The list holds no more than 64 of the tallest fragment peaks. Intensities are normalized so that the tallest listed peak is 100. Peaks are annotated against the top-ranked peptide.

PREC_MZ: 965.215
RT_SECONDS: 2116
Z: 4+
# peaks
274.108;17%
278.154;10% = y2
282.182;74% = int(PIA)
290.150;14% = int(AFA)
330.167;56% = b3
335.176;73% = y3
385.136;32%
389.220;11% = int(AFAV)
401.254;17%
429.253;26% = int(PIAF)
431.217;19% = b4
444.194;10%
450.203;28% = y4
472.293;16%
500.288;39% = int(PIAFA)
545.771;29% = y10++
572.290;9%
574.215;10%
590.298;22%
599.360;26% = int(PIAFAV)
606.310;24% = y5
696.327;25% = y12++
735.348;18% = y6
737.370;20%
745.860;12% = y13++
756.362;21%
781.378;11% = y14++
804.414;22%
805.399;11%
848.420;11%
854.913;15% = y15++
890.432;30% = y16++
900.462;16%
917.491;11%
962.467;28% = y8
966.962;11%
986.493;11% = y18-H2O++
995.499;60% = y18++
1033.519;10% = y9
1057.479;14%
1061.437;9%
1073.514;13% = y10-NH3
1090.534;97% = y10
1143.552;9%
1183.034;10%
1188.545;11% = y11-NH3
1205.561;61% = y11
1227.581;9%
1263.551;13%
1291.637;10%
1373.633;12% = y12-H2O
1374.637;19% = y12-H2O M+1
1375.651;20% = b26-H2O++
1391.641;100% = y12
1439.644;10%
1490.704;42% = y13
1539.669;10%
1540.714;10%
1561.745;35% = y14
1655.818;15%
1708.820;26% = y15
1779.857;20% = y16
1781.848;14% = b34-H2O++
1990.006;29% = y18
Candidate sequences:
1) SLETGDANDTQFKAGM[Oxidation]SVPIAFAVWDGANIERN[Deamidated]GMK 0.98
Calculated mass: 3856.8036 Da
Share of listed intensity explained: 75%
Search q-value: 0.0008
Source protein: Putative Nitrite oxidoreductase, membrane subunit (NITMOv2_3624, A0A0K2GGE5)
Protein positions: 271-306
Taxon: Nitrospira moscoviensis
Observed mass: 3856.831 Da

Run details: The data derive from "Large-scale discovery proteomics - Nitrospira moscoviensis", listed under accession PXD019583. The material is from Nitrospira moscoviensis. Sample conditions: strain: M-1; genome: NZ_CP011801.1; material: cells; medium: NOB mineral salts medium with nitrite; setting: membrane bioreactor, steady state; extract: membrane protein fraction (DDM solubilised). The proteins were cleaved with trypsin. Mass spectrometer used: Q Exactive.